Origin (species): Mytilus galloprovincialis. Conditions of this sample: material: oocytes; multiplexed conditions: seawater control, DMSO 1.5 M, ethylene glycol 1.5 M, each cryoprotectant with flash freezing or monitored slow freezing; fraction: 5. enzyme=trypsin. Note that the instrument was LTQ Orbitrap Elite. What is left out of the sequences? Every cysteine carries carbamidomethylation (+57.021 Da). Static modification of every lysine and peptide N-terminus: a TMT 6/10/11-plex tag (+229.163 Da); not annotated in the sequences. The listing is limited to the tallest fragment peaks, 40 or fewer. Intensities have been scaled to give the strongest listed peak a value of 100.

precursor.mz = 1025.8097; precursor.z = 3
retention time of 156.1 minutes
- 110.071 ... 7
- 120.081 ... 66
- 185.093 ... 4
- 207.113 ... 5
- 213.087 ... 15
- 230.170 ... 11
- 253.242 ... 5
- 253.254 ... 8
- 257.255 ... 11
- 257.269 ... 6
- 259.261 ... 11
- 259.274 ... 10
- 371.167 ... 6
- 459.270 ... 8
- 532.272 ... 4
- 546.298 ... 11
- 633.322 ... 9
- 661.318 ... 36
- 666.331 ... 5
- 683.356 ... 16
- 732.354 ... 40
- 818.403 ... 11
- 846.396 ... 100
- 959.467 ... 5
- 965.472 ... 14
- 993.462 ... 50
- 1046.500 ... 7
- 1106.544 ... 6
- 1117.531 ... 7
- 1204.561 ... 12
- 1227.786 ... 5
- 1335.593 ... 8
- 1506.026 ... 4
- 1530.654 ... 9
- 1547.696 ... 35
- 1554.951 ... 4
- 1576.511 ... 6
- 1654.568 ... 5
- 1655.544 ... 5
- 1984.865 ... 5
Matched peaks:
| m/z | ion |
|---|---|
| 846.396 | b6 |
| 120.081 | immonium F |
| 993.462 | b7 |
| 732.354 | b5 |
| 661.318 | b4 |
| 1547.696 | y14 |
| 683.356 | y6 |
| 213.087 | PD internal |
| 965.472 | a7 |
| 1204.561 | y11 |
| 230.170 | cleaved tag |
| 818.403 | a6 |
| 546.298 | y5 |
| 633.322 | a4 |
| 1530.654 | y14-NH3 |
| 459.270 | y4 |
| 1335.593 | y12 |
| 1046.500 | y9 |
| 110.071 | immonium H |
| 1117.531 | y10 |
| 1106.544 | b8 |
| 666.331 | y6-NH3 |
| 959.467 | y8 |
| 532.272 | b3 |
| 185.093 | PD-CO internal |
Assignment: MNGEANFISSFTPDMSASFEHSGNLR [confident]
Modified residues: only the fixed ones | Monoisotopic mass: 3074.4065 Da | Mass error: +0.2 ppm | Share of listed intensity explained: 84% | Bond coverage: 15 of 25 | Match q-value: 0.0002 | From protein: Vitellinogen open beta-sheet domain-containing protein (MGAL_10B011716, A0A8B6HL13) | Neutral mass: 3074.407 Da | Residues whose order the peaks leave open: M1-G3, S9-T12, P13-D14, F19-E20, G23-R26